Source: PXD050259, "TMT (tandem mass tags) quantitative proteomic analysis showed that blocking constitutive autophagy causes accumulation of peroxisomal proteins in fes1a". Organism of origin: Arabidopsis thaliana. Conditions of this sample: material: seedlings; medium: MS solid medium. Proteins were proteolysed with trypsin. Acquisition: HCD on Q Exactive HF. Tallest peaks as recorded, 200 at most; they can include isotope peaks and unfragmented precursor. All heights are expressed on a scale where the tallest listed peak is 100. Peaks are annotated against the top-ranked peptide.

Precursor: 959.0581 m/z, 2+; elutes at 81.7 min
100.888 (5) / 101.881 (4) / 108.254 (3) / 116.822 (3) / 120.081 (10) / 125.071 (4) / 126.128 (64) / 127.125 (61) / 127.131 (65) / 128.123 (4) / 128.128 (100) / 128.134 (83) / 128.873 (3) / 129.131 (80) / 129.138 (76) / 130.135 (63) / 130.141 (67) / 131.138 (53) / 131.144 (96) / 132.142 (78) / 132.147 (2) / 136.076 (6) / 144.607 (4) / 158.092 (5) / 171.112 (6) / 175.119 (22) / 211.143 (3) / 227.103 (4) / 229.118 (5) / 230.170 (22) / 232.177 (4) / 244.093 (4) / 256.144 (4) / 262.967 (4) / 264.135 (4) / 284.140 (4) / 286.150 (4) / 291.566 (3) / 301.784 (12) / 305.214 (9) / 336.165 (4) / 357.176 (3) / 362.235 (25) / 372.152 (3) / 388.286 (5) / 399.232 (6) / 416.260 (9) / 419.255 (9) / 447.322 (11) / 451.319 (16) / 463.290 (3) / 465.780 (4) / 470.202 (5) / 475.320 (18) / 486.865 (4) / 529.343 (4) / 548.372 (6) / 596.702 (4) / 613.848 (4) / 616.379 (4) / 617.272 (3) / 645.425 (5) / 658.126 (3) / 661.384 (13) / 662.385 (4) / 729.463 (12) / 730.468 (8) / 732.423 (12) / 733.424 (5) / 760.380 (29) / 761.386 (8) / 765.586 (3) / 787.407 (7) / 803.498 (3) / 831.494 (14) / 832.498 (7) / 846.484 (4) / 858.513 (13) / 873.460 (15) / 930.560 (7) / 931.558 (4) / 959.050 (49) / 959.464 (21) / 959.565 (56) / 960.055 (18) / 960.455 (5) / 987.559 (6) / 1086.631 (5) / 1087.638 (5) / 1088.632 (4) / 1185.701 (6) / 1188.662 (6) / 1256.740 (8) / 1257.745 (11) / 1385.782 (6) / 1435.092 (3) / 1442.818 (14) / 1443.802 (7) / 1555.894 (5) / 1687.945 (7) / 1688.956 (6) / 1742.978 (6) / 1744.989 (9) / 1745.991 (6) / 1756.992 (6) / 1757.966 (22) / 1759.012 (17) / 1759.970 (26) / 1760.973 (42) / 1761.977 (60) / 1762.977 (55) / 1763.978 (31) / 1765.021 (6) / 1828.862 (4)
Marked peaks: 175.12 y1 +R, 416.26 y4 +LGA, 529.34 y5 +I, 616.38 y6 +S, 729.46 y7 +L, 858.51 y8 +E, 987.56 y9 +E, 1086.63 y10 +V, 1185.70 y11 +V, 1256.74 y12 +A, 1385.78 y13 +E, 1555.89 y15 +IG, 362.24 b1 +(tmtpro)-G, 475.32 b2 +I, 661.38 b4 +GE, 732.42 b5 +A, 831.49 b6 +V, 930.56 b7 +V, 1188.66 b9 +EE, 1742.98 b15, 158.09 y1-NH3, 286.15 y3-NH3, 399.23 y4-NH3, 447.32 a2, 803.50 a6, 959.05 precursor++, 357.18 GEAV internal, 305.21 cleaved tag, 126.13 reporter, 127.13 reporter, 127.13 reporter, 128.12 reporter, 128.13 reporter, 128.13 reporter, 129.13 reporter, 129.14 reporter, 130.14 reporter, 130.14 reporter, 131.14 reporter, 131.14 reporter, 132.14 reporter, 132.15 reporter, 662.39 b4 isotope, 730.47 y7 isotope, 733.42 b5 isotope, 832.50 b6 isotope, 931.56 b7 isotope, 1087.64 y10 isotope, 1088.63 y10 2nd isotope, 1257.75 y12 isotope
Rank 1: (tmtpro)-GIGEAVVEELSILGAR
P(correct): 99%
Precursor error: +5.9 ppm | Matched intensity: 64% | Cleavages seen: 13 of 15 | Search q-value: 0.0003 | Observed mass: 1916.102 Da